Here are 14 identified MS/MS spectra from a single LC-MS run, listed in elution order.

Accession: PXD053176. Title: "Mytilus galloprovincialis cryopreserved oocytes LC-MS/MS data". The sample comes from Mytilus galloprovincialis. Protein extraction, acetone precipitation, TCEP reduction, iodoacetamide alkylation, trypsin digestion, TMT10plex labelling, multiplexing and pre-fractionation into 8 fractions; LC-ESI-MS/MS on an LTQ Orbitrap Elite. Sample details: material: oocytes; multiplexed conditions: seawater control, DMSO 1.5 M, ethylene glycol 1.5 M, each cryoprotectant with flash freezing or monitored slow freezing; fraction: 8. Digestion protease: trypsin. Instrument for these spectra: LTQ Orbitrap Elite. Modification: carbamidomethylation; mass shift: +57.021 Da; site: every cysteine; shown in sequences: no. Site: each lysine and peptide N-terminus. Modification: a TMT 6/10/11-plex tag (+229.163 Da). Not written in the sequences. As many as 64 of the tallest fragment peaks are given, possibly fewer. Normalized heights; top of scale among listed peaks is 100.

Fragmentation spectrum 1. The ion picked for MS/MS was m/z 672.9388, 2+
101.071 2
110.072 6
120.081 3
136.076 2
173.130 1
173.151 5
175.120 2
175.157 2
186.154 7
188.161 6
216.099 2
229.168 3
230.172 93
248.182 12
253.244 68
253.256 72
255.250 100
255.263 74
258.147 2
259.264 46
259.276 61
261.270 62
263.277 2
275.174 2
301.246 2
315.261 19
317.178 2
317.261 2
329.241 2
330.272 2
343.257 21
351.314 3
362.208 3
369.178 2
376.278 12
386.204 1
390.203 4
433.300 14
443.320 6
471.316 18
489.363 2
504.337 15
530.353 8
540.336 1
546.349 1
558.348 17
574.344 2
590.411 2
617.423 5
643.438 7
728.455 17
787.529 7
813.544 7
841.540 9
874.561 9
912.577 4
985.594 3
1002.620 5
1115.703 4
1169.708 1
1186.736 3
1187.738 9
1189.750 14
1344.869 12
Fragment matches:
376.278	y1+ +K
433.300	y2+ +G
504.337	y3+ +A
617.423	y4+ +L
787.529	y6+ +LG
874.561	y7+ +S
1002.620	y8+ +Q
343.257	b1+ +L
471.316	b2+ +Q
558.348	b3+ +S
728.455	b5+ +LG
841.540	b6+ +L
912.577	b7+ +A
985.594	y8-NH3+
540.336	b3-H2O+
315.261	a1+
443.320	a2+
530.353	a3+
813.544	a6+
1344.869	precursor+
258.147	int(SLG)
386.204	int(QSLG)
101.071	Imm-Q
230.172	cleaved tag
Ranked matches:
1. LQSLGLAGK | secure, 99%
Error: +6.6 ppm
Residues the ladder does not order: L4-G5

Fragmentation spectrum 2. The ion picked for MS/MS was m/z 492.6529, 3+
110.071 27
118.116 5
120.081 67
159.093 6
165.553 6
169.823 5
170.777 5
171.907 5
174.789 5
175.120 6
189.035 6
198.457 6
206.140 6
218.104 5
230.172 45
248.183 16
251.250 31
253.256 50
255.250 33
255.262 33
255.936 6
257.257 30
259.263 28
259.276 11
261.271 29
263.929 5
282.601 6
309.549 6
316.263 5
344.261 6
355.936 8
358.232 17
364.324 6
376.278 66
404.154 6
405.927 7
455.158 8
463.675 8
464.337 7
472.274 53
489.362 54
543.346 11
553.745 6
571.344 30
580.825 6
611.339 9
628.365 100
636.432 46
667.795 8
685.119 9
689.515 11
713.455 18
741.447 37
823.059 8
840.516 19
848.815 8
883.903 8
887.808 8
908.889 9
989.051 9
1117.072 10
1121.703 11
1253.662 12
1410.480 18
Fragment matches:
376.278	y1+ +K
489.362	y2+ +L
636.432	y3+ +F
358.232	b1+ +Q
472.274	b2+ +N
571.344	b3+ +V
628.365	b4+ +G
741.447	b5+ +I
840.516	b6+ +V
611.339	b4-NH3+
543.346	a3+
713.455	a5+
120.081	Imm-F
230.172	cleaved tag
Ranked matches:
1. QNVGIVFLK | secure, 99%
Error: +6.2 ppm
Residues the ladder does not order: none

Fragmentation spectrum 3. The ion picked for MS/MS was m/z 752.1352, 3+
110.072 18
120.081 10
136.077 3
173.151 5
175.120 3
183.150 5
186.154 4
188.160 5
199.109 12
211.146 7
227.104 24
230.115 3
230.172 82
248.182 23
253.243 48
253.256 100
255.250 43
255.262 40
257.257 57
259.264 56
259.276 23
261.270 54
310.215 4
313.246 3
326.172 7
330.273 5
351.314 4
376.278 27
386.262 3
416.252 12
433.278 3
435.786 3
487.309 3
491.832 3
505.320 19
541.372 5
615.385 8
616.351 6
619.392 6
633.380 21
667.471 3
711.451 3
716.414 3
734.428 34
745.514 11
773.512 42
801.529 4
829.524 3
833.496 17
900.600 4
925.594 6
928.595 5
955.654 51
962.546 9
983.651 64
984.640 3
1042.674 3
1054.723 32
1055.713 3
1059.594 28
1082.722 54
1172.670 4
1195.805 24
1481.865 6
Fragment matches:
376.278	y1+ +K
505.320	y2+ +E
633.380	y3+ +Q
734.428	y4+ +T
833.496	y5+ +V
962.546	y6+ +E
1059.594	y7+ +P
1172.670	y8+ +L
416.252	b1+ +W
773.512	b2+ +K
435.786	b3++ +P
983.651	b4+ +L
1082.722	b5+ +V
1195.805	b6+ +L
711.451	b8++ +PE
487.309	y2-H2O+
616.351	y3-NH3+
716.414	y4-H2O+
745.514	a2+
955.654	a4+
1054.723	a5+
310.215	int(PLV)
326.172	int(PEV)
667.471	int(KPLV)
230.172	cleaved tag
Ranked matches:
1. WKPLVLPEVTQEK | secure, 99%
Error: +5.9 ppm
Residues the ladder does not order: none

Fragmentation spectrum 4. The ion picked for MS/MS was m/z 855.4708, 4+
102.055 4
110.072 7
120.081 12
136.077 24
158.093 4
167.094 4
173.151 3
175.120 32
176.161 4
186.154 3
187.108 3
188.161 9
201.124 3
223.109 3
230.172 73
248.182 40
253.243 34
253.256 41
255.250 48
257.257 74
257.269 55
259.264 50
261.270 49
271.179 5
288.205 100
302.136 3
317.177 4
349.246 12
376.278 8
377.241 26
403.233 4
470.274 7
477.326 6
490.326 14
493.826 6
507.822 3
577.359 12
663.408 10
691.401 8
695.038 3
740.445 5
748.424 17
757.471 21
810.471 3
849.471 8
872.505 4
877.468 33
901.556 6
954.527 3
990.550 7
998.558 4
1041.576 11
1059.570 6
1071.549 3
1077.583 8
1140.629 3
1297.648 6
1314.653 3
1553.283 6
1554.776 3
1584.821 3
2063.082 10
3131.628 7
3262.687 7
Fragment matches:
175.120	y1+ +R
288.205	y2+ +I
403.233	y3+ +D
757.471	y6+ +VVR
872.505	y7+ +D
377.241	b1+ +F
490.326	b2+ +L
577.359	b3+ +S
691.401	b4+ +N
748.424	b5+ +G
877.468	b6+ +E
990.550	b7+ +L
1077.583	b8+ +S
2063.082	b15+
158.093	y1-NH3+
271.179	y2-NH3+
740.445	y6-NH3+
1041.576	y9-NH3+
1059.570	b8-H2O+
349.246	a1+
663.408	a4+
849.471	a6+
302.136	int(SVD)
470.274	int(DVVR)
102.055	Imm-E
120.081	Imm-F
136.077	Imm-Y
230.172	cleaved tag
Ranked matches:
1. FLSNGELSYGYKTGSAQVSVDVVRDIR | secure, 99%
Error: +7.1 ppm
Residues the ladder does not order: Y9-S15, A16-V20, V22-R24

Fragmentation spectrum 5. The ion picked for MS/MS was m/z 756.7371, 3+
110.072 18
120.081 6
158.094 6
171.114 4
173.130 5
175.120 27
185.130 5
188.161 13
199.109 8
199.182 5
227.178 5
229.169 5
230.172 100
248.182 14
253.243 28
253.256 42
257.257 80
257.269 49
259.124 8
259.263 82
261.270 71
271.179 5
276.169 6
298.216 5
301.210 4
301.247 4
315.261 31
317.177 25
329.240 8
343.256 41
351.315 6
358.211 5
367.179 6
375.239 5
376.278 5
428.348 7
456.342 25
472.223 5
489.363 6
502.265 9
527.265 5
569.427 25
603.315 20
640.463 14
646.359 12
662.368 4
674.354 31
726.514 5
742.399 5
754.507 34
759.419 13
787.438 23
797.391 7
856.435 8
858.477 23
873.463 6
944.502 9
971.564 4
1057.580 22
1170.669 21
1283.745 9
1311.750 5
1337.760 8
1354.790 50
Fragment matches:
175.120	y1+ +R
276.169	y2+ +T
502.265	y4+ +PE
797.391	y7+ +ASH
329.240	b1+ +V
603.315	b3+ +CN
674.354	b4+ +A
787.438	b5+ +L
858.477	b6+ +A
971.564	b7+ +L
158.094	y1-NH3+
301.247	a1+
646.359	a4+
110.072	Imm-H
230.172	cleaved tag
Ranked matches:
1. VCNALALLQCVASHPETR | secure, 99%
Error: +7.8 ppm
Residues the ladder does not order: C2-N3, L8-V11, A12-H14, P15-E16

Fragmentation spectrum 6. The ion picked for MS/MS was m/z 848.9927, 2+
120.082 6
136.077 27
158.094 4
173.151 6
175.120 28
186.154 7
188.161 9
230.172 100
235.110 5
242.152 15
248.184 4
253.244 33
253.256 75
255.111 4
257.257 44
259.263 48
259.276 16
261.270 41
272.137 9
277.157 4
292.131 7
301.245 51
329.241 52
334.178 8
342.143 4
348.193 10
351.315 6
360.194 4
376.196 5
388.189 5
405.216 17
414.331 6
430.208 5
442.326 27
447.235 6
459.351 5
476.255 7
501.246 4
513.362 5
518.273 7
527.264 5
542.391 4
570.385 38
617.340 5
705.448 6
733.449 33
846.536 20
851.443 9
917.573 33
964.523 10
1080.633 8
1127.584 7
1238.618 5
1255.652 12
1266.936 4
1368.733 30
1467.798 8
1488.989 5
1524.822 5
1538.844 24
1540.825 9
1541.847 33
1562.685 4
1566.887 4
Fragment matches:
175.120	y1+ +R
376.196	y3+ +SN
447.235	y4+ +A
518.273	y5+ +A
617.340	y6+ +V
851.443	y8+ +AY
964.523	y9+ +L
1127.584	y10+ +Y
1255.652	y11+ +Q
1368.733	y12+ +I
329.241	b1+ +V
442.326	b2+ +I
570.385	b3+ +Q
733.449	b4+ +Y
846.536	b5+ +L
917.573	b6+ +A
1080.633	b7+ +Y
158.094	y1-NH3+
272.137	y2-NH3+
430.208	y4-NH3+
501.246	y5-NH3+
1238.618	y11-NH3+
301.245	a1+
414.331	a2+
542.391	a3+
235.110	int(AY)
242.152	int(IQ)
277.157	int(YL)
292.131	int(QY)
334.178	int(AYV)
348.193	int(YLA)
405.216	int(IQY)
476.255	int(QYLA)
136.077	Imm-Y
230.172	cleaved tag
Ranked matches:
1. VIQYLAYVAASNR | probable, 90%
Error: +11.6 ppm
Residues the ladder does not order: S11-N12

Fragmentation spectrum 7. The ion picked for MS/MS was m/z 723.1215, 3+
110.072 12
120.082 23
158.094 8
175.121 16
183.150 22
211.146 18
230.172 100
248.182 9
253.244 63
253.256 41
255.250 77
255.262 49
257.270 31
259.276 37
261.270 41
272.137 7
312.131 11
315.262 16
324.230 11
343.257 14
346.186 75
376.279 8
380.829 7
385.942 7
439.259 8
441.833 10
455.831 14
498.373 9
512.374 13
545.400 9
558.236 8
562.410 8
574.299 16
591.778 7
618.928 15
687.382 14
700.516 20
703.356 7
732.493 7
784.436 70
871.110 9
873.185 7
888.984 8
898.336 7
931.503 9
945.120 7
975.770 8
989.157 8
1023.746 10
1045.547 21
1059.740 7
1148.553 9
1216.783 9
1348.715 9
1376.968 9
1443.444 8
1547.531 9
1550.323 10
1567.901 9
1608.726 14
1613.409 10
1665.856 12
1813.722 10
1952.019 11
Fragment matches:
175.121	y1+ +R
346.186	y3+ +GN
574.299	y5+ +LD
687.382	y6+ +I
784.436	y7+ +P
931.503	y8+ +F
1045.547	y9+ +N
343.257	b1+ +I
700.516	b2+ +K
455.831	b4++ +PL
1023.746	b5+ +L
512.374	b5++
618.928	b7++ +VN
158.094	y1-NH3+
272.137	y2-NH3+
315.262	a1+
324.230	int(PLL)
439.259	int(PILD)
120.082	Imm-F
230.172	cleaved tag
Ranked matches:
1. IKPLLVNFPILDGNR | secure, 99%
Error: +6.1 ppm
Residues the ladder does not order: P3-L4, L11-D12, G13-N14

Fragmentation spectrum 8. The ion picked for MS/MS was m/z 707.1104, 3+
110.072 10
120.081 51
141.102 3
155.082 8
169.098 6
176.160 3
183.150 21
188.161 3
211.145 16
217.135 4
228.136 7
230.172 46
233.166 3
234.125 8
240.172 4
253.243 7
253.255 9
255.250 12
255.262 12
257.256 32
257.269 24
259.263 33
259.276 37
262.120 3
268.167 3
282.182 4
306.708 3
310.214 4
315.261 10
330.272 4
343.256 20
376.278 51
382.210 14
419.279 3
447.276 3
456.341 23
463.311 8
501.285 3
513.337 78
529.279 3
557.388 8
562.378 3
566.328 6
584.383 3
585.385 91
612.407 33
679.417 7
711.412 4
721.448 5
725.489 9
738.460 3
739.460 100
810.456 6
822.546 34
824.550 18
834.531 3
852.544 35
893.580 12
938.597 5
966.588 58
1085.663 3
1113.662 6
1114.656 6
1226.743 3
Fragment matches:
376.278	y1+ +K
513.337	y2+ +H
612.407	y3+ +V
306.708	y3++
725.489	y4+ +I
822.546	y5+ +P
893.580	y6+ +A
343.256	b1+ +I
456.341	b2+ +L
585.385	b3+ +E
739.460	b5+ +PG
852.544	b6+ +I
966.588	b7+ +N
1113.662	b8+ +F
1226.743	b9+ +L
721.448	b5-H2O+
834.531	b6-H2O+
315.261	a1+
557.388	a3+
824.550	a6+
938.597	a7+
1085.663	a8+
141.102	int(AP-CO)
155.082	int(PG)
169.098	int(AP)
183.150	int(PI-CO)
211.145	int(PI)
228.136	int(IN)
234.125	int(NF-CO)
262.120	int(NF)
268.167	int(PGI)
282.182	int(LAP)
310.214	int(PIV)
382.210	int(PGIN)
447.276	int(PIVH)
529.279	int(PGINF)
110.072	Imm-H
120.081	Imm-F
230.172	cleaved tag
1114.656	b8+ isotope
Ranked matches:
1. ILEPGINFLAPIVHK | secure, 99%
Error: +5.8 ppm
Residues the ladder does not order: P4-G5

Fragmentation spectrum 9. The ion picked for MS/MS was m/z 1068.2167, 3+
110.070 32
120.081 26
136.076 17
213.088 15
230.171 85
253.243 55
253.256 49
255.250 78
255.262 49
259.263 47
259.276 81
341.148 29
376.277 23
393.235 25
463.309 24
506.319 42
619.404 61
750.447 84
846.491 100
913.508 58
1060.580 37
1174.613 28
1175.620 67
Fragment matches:
376.277	y1+ +K
463.309	y2+ +S
846.491	y6+
393.235	b1+ +Y
506.319	b2+ +L
619.404	b3+ +L
750.447	b4+ +M
913.508	b5+ +Y
1060.580	b6+ +F
1174.613	b7+ +N
213.088	int(PD)
341.148	int(PDQ)
110.070	Imm-H
120.081	Imm-F
136.076	Imm-Y
230.171	cleaved tag
Ranked matches:
1. YLLMYFNHPDQFWAAETPGTQSK | probable, 90%
Error: +8.8 ppm
Residues the ladder does not order: H8-T17, P18-Q21

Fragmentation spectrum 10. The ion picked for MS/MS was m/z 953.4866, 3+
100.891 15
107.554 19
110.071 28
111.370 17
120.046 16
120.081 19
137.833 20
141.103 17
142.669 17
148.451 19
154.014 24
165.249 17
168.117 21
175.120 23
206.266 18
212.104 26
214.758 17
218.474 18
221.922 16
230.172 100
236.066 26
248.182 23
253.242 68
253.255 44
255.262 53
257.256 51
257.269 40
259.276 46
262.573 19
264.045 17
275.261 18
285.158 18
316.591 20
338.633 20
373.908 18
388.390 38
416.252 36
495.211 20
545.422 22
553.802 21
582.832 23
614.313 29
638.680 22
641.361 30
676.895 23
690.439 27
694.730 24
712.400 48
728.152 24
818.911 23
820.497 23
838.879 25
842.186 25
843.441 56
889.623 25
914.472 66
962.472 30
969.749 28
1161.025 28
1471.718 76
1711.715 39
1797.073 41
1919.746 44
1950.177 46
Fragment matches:
175.120	y1+ +R
962.472	y8+
416.252	b1+ +W
641.361	b3+ +PQ
712.400	b4+ +A
843.441	b5+ +M
914.472	b6+ +A
230.172	cleaved tag
Ranked matches:
1. WPQAMAIQTMPQNAVESWTNLGR | probable, 90%
Error: +6.1 ppm
Residues the ladder does not order: P2-Q3, I7-V15, E16-G22

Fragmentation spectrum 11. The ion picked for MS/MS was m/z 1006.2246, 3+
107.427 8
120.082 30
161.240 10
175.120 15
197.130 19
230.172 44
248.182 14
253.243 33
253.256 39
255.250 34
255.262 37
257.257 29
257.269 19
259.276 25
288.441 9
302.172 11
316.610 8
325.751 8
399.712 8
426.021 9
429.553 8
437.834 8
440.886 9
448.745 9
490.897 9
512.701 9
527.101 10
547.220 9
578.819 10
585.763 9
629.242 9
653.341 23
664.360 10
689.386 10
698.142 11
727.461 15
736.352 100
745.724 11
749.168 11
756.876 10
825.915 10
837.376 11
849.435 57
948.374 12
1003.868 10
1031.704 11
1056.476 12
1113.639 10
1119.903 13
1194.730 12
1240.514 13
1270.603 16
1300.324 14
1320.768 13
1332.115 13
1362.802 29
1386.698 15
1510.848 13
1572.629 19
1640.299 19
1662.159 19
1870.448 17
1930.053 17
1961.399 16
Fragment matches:
175.120	y1+ +R
653.341	y5+
1194.730	y8+ +AIK
1362.802	y10+ +PA
736.352	b4+
849.435	b5+ +I
120.082	Imm-F
230.172	cleaved tag
Ranked matches:
1. YNNDIPVFVTDFPAAIKPFYAR | probable, 90%
Error: +8.5 ppm
Residues the ladder does not order: Y1-D4, P6-F12, P13-A14, A15-K17, P18-A21

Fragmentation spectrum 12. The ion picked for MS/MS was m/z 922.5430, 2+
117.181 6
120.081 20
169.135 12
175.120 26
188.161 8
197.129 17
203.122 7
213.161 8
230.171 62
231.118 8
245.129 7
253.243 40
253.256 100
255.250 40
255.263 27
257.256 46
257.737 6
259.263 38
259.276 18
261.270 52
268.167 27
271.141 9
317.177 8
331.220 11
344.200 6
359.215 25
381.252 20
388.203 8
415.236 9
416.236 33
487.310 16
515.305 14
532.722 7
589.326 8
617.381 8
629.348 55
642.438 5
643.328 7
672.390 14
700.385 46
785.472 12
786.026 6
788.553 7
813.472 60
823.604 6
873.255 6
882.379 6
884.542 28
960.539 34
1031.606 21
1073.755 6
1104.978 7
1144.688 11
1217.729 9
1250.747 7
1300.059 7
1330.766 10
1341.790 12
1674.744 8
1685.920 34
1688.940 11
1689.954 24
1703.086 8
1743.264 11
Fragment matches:
175.120	y1+ +R
617.381	y5+
884.542	y8+ +PVA
1031.606	y9+ +F
1144.688	y10+ +I
359.215	b1+ +E
416.236	b2+ +G
515.305	b3+ +V
629.348	b4+ +N
700.385	b5+ +A
813.472	b6+ +I
960.539	b7+ +F
388.203	y3-NH3+
331.220	a1+
487.310	a3+
672.390	a5+
785.472	a6+
268.167	int(PVA)
271.141	int(GVN)
344.200	int(FPV)
381.252	int(PVAL)
415.236	int(FPVA)
120.081	Imm-F
230.171	cleaved tag
Ranked matches:
1. EGVNAIFPVALVMVR | secure, 99%
Error: +6.6 ppm
Residues the ladder does not order: P8-A10, L11-V14

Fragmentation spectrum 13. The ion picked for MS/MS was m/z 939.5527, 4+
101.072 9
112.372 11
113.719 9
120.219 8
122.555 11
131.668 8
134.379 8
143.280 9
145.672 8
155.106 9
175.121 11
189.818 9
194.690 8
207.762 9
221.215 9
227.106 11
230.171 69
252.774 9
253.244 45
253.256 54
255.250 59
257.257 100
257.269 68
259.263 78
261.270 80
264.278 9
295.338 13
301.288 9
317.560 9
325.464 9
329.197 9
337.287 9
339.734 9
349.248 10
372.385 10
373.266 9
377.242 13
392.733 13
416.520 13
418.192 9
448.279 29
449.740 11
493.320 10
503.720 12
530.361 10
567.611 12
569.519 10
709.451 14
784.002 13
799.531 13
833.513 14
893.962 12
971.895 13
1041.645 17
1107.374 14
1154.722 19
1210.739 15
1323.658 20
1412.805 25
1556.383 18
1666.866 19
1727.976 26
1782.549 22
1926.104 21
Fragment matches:
175.121	y1+ +R
329.197	y3+ +GP
1041.645	y7+
1154.722	y8+ +L
1412.805	y10+ +EE
377.242	b1+ +F
448.279	b2+ +A
709.451	b9++
1782.549	b26-NH3++
349.248	a1+
101.072	Imm-Q
230.171	cleaved tag
Ranked matches:
1. FAVSKLIAEIQLEQQSVEELVKQQGPR | probable, 90%
Error: +5.7 ppm
Residues the ladder does not order: V3-E9, I10-V17, V21-Q24, G25-P26

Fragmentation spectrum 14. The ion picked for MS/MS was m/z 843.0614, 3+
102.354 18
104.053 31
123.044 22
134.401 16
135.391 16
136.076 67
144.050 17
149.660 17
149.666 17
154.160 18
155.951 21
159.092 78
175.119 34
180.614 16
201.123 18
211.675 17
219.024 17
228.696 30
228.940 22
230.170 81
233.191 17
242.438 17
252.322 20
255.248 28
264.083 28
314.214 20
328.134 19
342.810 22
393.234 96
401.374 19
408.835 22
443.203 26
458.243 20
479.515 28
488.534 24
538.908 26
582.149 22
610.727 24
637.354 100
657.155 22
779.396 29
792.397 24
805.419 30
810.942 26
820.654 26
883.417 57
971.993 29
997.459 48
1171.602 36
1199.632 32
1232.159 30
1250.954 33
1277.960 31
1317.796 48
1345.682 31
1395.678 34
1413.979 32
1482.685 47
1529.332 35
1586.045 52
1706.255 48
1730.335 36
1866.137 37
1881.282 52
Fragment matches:
175.119	y1+ +R
779.396	y6+
393.234	b1+ +Y
637.354	b3+ +PF
883.417	b5+ +MD
997.459	b6+ +N
104.053	Imm-M
136.076	Imm-Y
159.092	Imm-W
230.170	cleaved tag
Ranked matches:
1. YPFMDNYTSWVDCMLSLR | probable, 90%
Error: +1.5 ppm
Residues the ladder does not order: P2-F3, M4-D5, Y7-D12, C13-L17